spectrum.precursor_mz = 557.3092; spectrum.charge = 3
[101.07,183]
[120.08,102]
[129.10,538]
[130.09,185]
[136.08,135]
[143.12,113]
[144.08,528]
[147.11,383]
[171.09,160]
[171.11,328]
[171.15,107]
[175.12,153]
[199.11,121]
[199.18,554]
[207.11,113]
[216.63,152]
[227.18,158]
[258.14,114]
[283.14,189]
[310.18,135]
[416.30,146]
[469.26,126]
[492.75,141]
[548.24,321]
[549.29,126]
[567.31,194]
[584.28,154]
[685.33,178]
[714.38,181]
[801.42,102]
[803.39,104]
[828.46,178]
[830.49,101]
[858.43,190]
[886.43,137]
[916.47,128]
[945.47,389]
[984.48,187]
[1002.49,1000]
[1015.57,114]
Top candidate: LLEDKNGEVQNLAVK [0.60]
Annotation:
[101.07,183] [Q immonium]
[120.08,102] [?]
[129.10,538] [y1-H2O]
[130.09,185] [y1-NH3]
[136.08,135] [?]
[143.12,113] [?]
[144.08,528] [?]
[147.11,383] [y1]
[171.09,160] [?]
[171.11,328] [?]
[171.15,107] [?]
[175.12,153] [?]
[199.11,121] [?]
[199.18,554] [a2]
[207.11,113] [?]
[216.63,152] [?]
[227.18,158] [b2]
[258.14,114] [?]
[283.14,189] [?]
[310.18,135] [?]
[416.30,146] [?]
[469.26,126] [?]
[492.75,141] [?]
[548.24,321] [?]
[549.29,126] [?]
[567.31,194] [?]
[584.28,154] [?]
[685.33,178] [?]
[714.38,181] [?]
[801.42,102] [?]
[803.39,104] [?]
[828.46,178] [?]
[830.49,101] [?]
[858.43,190] [?]
[886.43,137] [?]
[916.47,128] [?]
[945.47,389] [?]
[984.48,187] [?]
[1002.49,1000] [?]
[1015.57,114] [?]

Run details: The sample analysed here came from Homo sapiens. Proteins were digested with trypsin. Precursors were fragmented using HCD; instrument: Q Exactive HF.